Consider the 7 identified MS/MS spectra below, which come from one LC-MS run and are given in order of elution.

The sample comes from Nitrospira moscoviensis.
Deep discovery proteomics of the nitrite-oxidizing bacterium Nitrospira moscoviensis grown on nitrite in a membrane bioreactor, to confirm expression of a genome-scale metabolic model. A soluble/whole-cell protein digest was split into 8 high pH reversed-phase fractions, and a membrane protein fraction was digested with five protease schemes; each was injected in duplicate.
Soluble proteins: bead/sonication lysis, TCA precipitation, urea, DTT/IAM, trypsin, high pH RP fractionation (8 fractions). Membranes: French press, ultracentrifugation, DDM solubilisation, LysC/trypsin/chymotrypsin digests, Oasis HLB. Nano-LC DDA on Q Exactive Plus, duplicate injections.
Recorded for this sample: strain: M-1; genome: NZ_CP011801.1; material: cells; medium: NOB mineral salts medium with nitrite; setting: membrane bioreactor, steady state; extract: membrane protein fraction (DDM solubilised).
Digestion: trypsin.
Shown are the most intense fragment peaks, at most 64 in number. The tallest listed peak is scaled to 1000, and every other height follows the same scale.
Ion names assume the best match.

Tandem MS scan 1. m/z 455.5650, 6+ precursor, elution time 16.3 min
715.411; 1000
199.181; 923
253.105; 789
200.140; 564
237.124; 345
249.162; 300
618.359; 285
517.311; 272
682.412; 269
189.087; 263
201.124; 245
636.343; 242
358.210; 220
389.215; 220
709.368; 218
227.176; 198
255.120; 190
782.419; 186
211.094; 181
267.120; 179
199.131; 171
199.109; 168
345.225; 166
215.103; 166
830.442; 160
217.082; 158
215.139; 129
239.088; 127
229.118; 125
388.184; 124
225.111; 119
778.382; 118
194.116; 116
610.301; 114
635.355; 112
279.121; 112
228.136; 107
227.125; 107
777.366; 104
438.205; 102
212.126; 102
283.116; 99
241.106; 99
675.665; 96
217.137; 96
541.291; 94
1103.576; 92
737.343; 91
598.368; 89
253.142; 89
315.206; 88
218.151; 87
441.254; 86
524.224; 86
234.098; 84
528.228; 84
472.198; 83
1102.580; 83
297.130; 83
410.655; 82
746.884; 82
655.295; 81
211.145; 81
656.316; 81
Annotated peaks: 389.215 = y3 +VDR; 517.311 = y4 +K; 618.359 = y5 +T; 715.411 = y6 +P; 358.210 = y6 2+; 830.442 = y7 +D; 1102.580 = y10 +SGK; 227.176 = b2 +II; 610.301 = b12-H2O 2+; 199.181 = a2; 388.184 = int. SGKD; 1103.576 = y10 13C
First choice: IIVDTYGGHGSHGGGAFSGKDPTKVDR, probability 90%

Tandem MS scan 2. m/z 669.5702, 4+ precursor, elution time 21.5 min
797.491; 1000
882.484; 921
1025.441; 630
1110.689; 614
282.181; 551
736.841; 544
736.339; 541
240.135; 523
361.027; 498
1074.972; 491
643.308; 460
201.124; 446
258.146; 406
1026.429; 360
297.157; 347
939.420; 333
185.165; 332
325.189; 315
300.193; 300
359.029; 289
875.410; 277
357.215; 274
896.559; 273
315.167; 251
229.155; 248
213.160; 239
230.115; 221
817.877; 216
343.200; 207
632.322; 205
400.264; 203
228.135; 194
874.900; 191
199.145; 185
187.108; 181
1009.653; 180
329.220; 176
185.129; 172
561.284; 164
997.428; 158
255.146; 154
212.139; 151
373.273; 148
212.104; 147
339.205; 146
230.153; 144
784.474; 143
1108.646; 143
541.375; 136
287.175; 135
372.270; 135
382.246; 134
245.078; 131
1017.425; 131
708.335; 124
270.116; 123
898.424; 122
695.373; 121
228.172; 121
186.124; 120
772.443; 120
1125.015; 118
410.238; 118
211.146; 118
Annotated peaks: 561.284 = y5; 632.322 = y6 +A; 898.424 = y8 +EH; 643.308 = y12 2+; 736.339 = y14 2+ +GE; 817.877 = y15 2+ +Y; 874.900 = y16 2+ +N; 939.420 = y17 2+ +E; 1025.441 = y19 2+ +GD; 1074.972 = y20 2+ +V; 228.135 = b3 +GIG; 315.167 = b4 +S; 255.146 = y2-NH3; 297.157 = b4-H2O; 410.238 = b5-H2O; 287.175 = a4; 240.135 = int. IGS-H2O; 258.146 = int. IGS; 282.181 = int. SIV-H2O; 300.193 = int. SIV; 357.215 = int. GSIV; 736.841 = y14 2+ 13C
First choice: GIGSIVVGDENYGEGSSREHAAMSPR, probability 90%

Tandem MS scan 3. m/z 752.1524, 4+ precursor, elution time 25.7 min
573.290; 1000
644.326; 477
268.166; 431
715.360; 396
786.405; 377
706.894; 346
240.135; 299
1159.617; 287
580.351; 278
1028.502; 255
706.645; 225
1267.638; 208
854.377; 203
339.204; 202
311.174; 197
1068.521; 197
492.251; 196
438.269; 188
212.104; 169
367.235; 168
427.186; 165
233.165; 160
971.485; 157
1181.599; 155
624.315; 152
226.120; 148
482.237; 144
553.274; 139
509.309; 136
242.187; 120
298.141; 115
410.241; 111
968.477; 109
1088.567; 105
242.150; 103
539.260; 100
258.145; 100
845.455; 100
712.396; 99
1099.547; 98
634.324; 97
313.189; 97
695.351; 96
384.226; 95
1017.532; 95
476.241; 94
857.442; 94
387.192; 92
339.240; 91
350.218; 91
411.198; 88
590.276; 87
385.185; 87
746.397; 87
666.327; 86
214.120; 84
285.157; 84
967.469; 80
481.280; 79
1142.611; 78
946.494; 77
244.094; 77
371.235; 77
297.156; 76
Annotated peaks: 476.241 = y4; 573.290 = y5 +P; 644.326 = y6 +A; 715.360 = y7 +A; 786.405 = y8 +A; 857.442 = y9 +A; 971.485 = y11 +GG; 1028.502 = y12 +G; 1099.547 = y13 +A; 1267.638 = y15 +PA; 634.324 = y15 2+; 746.397 = b7; 845.455 = b8 +V; 946.494 = b9 +T; 1017.532 = b10 +A; 1088.567 = b11 +A; 1159.617 = b12 +A; 258.145 = y2-H2O; 387.192 = y3-H2O; 385.185 = y8-NH3 2+; 1142.611 = b12-NH3; 214.120 = int. AAA; 240.135 = int. AAP; 242.150 = int. AVA; 244.094 = int. EN; 268.166 = int. APV; 285.157 = int. AAAA; 297.156 = int. PAAG; 298.141 = int. PAE; 311.174 = int. AAAP; 313.189 = int. AVAA; 339.204 = int. AAPV; 367.235 = int. PVAV; 411.198 = int. PAAGGG; 427.186 = int. PAEE; 509.309 = int. PVAVAA
First choice: GLENKFGVTAAAPVAVAAAPAAGGGAAAAPAEEK, probability 90%

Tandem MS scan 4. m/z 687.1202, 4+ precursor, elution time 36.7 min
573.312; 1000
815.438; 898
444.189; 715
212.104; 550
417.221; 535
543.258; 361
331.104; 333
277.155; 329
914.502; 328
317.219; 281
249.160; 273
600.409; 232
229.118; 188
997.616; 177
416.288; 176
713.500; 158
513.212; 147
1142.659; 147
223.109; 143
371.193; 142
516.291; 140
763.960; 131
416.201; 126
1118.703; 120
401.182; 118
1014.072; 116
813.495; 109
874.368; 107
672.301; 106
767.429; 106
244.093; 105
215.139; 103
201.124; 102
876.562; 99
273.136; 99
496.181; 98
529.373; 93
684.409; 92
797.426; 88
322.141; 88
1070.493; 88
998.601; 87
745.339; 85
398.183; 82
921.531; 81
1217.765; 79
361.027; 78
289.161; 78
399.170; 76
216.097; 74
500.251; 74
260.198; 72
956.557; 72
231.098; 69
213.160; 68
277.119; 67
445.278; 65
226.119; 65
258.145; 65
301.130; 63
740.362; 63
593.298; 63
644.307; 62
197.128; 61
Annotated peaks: 260.198 = y2 +LK; 317.219 = y3 +G; 416.288 = y4 +V; 529.373 = y5 +L; 600.409 = y6 +A; 713.500 = y7 +I; 876.562 = y8 +Y; 1118.703 = y10 +NK; 1217.765 = y11 +V; 763.960 = y14 2+ +TAH; 813.495 = y15 2+ +V; 956.557 = y18 2+ +ASQ; 1014.072 = y19 2+ +D; 322.141 = b3 +SAY; 401.182 = b4-H2O
First choice: SAYPNWDASQVTAHVNKYIALVGLK, probability 90%

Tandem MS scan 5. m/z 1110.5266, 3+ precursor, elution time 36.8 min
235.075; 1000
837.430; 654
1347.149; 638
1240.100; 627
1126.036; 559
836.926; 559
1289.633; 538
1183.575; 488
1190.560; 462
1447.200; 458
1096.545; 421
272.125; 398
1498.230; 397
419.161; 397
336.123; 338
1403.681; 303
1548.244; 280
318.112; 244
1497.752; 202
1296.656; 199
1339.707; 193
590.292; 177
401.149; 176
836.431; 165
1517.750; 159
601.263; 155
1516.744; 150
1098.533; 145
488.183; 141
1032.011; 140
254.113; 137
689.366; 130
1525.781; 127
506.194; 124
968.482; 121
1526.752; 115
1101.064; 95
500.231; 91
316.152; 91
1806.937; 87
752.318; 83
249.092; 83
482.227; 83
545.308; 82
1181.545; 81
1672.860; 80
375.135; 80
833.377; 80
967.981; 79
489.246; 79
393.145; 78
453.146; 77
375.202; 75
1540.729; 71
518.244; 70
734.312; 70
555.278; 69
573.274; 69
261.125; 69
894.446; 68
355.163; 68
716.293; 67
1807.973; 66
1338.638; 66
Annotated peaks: 375.202 = y3 +AER; 489.246 = y4 +N; 590.292 = y5 +T; 689.366 = y6 +V; 836.431 = y7 +F; 1096.545 = y9 +PY; 1183.575 = y10 +S; 1296.656 = y11 +I; 1516.744 = y13 +GY; 1672.860 = y14 +R; 836.926 = y14 2+; 894.446 = y15 2+ +D; 967.981 = y16 2+ +F; 1032.011 = y17 2+ +Q; 1126.036 = y19 2+ +GM; 1190.560 = y20 2+ +E; 1240.100 = y21 2+ +V; 1289.633 = y22 2+ +V; 1347.149 = y23 2+ +D; 1403.681 = y24 2+ +L; 1447.200 = y25 2+ +S; 1497.752 = y26 2+ +T; 1548.244 = y27 2+ +T; 235.075 = b2 +SM[+15.9949]; 336.123 = b3 +T; 752.318 = b7; 573.274 = y5-NH3; 1181.545 = y20-H2O 2+; 1338.638 = y23-NH3 2+; 272.125 = b3-CH4SO; 318.112 = b3-H2O; 419.161 = b4-H2O; 506.194 = b5-H2O; 734.312 = b7-H2O; 833.377 = b8-H2O; 249.092 = int. M[+15.9949]T; 261.125 = int. PY; 316.152 = int. SLD; 837.430 = y14 2+ 13C; 968.482 = y16 2+ 13C; 1517.750 = y13 13C
First choice: SM[+15.9949]TTSLDVVEGMQFDRGYISPYFVTNAER, probability 99%

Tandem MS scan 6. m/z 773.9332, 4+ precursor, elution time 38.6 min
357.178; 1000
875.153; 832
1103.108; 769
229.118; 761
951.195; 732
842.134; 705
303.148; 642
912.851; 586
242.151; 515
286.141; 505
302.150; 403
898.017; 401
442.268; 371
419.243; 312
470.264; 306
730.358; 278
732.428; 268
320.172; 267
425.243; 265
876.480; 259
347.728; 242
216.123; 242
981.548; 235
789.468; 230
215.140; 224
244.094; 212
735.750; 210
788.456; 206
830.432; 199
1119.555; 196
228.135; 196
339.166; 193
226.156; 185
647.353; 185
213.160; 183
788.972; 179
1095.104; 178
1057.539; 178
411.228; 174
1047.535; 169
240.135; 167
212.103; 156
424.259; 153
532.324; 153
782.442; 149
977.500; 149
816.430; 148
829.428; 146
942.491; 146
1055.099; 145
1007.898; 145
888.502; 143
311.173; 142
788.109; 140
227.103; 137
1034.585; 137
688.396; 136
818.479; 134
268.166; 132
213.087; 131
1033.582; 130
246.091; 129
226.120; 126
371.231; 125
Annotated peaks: 347.728 = y5 2+; 732.428 = y12 2+; 788.972 = y13 2+ +L; 898.017 = y15 2+ +FA; 1103.108 = y19 2+; 735.750 = y19 3+; 842.134 = y21 3+ +YR; 875.153 = y22 3+ +V; 912.851 = y23 3+ +L; 951.195 = y24 3+ +D; 1007.898 = y26 3+ +GL; 242.151 = b3 +AGL; 357.178 = b4 +D; 470.264 = b5 +L; 888.502 = b8 +VYR; 688.396 = y11-NH3 2+; 339.166 = b4-H2O; 442.268 = a5; 213.160 = int. LV; 215.140 = int. TL; 228.135 = int. LN; 229.118 = int. LD; 244.094 = int. NE; 286.141 = int. GLD; 320.172 = int. YR; 419.243 = int. VYR; 532.324 = int. LVYR; 789.468 = y13 2+ 13C
First choice: AGLDLVYRPPTDFALAQTLLNELHLRR, probability 90%

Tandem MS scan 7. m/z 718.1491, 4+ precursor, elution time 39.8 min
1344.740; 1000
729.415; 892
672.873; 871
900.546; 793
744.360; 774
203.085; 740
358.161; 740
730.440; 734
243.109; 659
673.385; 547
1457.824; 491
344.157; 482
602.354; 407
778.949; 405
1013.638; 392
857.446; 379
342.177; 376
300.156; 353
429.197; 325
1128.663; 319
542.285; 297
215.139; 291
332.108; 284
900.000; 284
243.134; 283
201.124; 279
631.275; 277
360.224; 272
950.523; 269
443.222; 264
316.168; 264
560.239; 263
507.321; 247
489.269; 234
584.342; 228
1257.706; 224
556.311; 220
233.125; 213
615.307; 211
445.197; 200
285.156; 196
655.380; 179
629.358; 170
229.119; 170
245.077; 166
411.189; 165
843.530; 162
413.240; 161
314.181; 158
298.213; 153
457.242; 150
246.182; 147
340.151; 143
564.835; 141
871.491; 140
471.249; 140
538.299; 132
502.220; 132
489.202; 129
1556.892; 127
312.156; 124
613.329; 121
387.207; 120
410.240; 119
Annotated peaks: 246.182 = y2 +VK; 360.224 = y3 +N; 489.269 = y4 +E; 602.354 = y5 +L; 730.440 = y6 +K; 843.530 = y7 +I; 900.546 = y8 +G; 1013.638 = y9 +L; 507.321 = y9 2+; 1128.663 = y10 +D; 564.835 = y10 2+; 1257.706 = y11 +E; 629.358 = y11 2+; 1344.740 = y12 +S; 672.873 = y12 2+; 1457.824 = y13 +I; 729.415 = y13 2+; 1556.892 = y14 +V; 778.949 = y14 2+; 871.491 = y16 2+ +GQ; 900.000 = y17 2+ +G; 950.523 = y18 2+ +T; 203.085 = b2 +AM; 316.168 = b3 +L; 560.239 = b5 +ED; 744.360 = b7 +IA; 857.446 = b8 +I; 584.342 = y5-H2O; 201.124 = int. IS; 215.139 = int. LT; 229.119 = int. DI; 243.109 = int. GGQ; 243.134 = int. LE; 245.077 = int. ED; 285.156 = int. GQV; 298.213 = int. IAI; 300.156 = int. DIA; 332.108 = int. SED; 340.151 = int. LED-H2O; 342.177 = int. GGQV; 344.157 = int. TGGQ; 358.161 = int. LED; 413.240 = int. DIAI; 429.197 = int. EDIA; 445.197 = int. ISED; 471.249 = int. LEDI; 489.202 = int. MLED
First choice: AMLEDIAILTGGQVISEDLGIKLENVK, probability 99%